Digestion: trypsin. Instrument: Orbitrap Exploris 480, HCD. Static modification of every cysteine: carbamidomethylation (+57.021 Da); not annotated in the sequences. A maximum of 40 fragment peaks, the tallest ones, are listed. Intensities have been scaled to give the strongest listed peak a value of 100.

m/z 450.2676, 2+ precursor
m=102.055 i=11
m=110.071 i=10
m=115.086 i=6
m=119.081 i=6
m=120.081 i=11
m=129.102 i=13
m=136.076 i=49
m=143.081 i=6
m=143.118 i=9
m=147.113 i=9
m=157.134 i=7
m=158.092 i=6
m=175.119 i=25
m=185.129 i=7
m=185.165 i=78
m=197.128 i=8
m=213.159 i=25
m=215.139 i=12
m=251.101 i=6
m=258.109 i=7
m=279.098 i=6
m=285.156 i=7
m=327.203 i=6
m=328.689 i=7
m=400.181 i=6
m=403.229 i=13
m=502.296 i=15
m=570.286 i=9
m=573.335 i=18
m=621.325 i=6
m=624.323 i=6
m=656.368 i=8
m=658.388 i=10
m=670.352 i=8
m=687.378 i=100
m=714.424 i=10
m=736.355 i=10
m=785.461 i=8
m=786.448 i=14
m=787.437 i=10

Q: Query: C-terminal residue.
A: Arginine, symbol R.

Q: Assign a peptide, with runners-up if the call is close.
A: LVNAVLDR [99%]

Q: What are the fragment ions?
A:
- y1-NH3, 158.092
- y1, 175.119
- a2, 185.165
- b2, 213.159
- int(VNA), 285.156
- b3, 327.203
- y3, 403.229
- y4, 502.296
- y5, 573.335
- y6-NH3, 670.352
- y6, 687.378
- y7, 786.448

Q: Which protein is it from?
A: Transcription antitermination protein NusB (nusB, Q1MIT2, Rhizobium johnstonii), residues 142 to 149; number of other genes with the same peptide: 1.

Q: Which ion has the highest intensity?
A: m/z 687.378 is labelled y6, which refers to the last 6 residues (NAVLDR), charge 1+.

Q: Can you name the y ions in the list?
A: y1, y3, y4, y5, y6 and y7.

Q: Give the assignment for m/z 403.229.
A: m/z 403.229 is identified as y3, representing the last 3 residues (LDR), charge 1+.